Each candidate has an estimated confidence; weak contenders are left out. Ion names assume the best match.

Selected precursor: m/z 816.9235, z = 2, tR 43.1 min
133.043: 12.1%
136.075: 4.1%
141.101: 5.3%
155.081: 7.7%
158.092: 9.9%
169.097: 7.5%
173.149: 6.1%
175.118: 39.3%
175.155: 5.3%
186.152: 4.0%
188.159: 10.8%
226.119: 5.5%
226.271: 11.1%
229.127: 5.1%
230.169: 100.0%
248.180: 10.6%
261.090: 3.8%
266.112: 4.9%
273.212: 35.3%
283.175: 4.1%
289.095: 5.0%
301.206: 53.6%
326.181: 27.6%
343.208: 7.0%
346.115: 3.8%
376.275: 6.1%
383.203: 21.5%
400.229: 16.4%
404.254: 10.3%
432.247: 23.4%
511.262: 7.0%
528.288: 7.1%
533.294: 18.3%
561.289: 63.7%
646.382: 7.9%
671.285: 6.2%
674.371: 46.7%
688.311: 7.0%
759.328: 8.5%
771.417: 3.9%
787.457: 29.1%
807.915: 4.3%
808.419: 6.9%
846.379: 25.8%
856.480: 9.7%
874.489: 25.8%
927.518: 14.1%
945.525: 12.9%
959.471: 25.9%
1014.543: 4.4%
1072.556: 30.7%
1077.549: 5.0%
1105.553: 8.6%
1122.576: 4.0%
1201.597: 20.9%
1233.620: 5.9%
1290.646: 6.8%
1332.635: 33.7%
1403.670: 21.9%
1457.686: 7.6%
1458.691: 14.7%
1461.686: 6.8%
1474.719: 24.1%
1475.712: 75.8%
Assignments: 175.118 -> y1 +R; 343.208 -> y3 +PA; 400.229 -> y4 +G; 528.288 -> y5 +Q; 846.379 -> y8 +SAC[Carbamidomethyl]; 959.471 -> y9 +L; 1072.556 -> y10 +L; 1201.597 -> y11 +E; 1332.635 -> y12 +M; 301.206 -> b1 +[TMT6plex]-A; 432.247 -> b2 +M; 561.289 -> b3 +E; 674.371 -> b4 +L; 787.457 -> b5 +L; 874.489 -> b6 +S; 945.525 -> b7 +A; 1105.553 -> b8 +C[Carbamidomethyl]; 1233.620 -> b9 +Q; 1290.646 -> b10 +G; 158.092 -> y1-NH3; 229.127 -> y2-NH3; 326.181 -> y3-NH3; 383.203 -> y4-NH3; 511.262 -> y5-NH3; 671.285 -> y6-NH3; 856.480 -> b6-H2O; 927.518 -> b7-H2O; 273.212 -> a1; 404.254 -> a2; 533.294 -> a3; 646.382 -> a4; 807.915 -> precursor-H2O²⁺; 141.101 -> internal PA-CO; 155.081 -> internal GP; 169.097 -> internal PA; 226.119 -> internal GPA; 261.090 -> internal ME; 289.095 -> internal C[Carbamidomethyl]Q; 346.115 -> internal C[Carbamidomethyl]QG; 133.043 -> imm C(cam); 230.169 -> cleaved tag; 808.419 -> precursor-H2O²⁺ isotope
Best match: [TMT6plex]-AMELLSAC[Carbamidomethyl]QGPAR
Estimated probability: 0.99
Competing matches: none found
Modifications: a TMT 6/10/11-plex tag on the N-terminus and carbamidomethylation on C8 | Calculated monoisotopic mass: 1631.8326 Da | Intensity explained: 77% | Bond coverage: 11 of 12 | Protein match: Glycylpeptide N-tetradecanoyltransferase 2 (NMT2, O60551) | Protein's organism: Homo sapiens

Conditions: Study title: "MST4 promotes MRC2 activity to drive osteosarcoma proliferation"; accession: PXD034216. The material is from Homo sapiens. Sample details: strain: SaOS-2; material: osteosarcoma cells; tmt mix: MST4 overexpression and empty vector control, three replicates each. Protease used: trypsin. Instrument and fragmentation method: Orbitrap Fusion, HCD.